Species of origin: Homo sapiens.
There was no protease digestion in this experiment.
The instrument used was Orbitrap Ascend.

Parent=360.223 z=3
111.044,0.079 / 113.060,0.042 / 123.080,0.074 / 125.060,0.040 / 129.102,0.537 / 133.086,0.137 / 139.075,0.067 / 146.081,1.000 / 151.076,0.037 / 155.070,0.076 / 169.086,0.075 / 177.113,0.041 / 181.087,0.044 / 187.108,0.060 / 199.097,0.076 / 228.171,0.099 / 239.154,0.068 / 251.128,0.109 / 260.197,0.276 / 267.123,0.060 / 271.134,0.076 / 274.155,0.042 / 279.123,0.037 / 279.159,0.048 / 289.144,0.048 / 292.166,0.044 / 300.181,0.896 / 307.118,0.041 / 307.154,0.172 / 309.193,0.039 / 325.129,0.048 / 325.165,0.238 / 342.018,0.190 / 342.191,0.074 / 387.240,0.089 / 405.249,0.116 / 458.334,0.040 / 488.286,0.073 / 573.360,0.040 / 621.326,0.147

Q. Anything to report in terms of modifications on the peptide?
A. No, nothing to report.

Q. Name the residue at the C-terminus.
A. Leucine or isoleucine, symbol L/I.

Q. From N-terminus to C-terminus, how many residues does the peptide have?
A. Residues: 9.

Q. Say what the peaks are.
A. [(260.20, "y2"), (274.16, "b2-18"), (292.17, "b2"), (387.24, "b3-18"), (405.25, "b3"), (458.33, "y4"), (488.29, "b4-18"), (573.36, "y5"), (621.33, "b5")]

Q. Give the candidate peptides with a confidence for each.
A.
  KYITDVVKL (prob. 99%)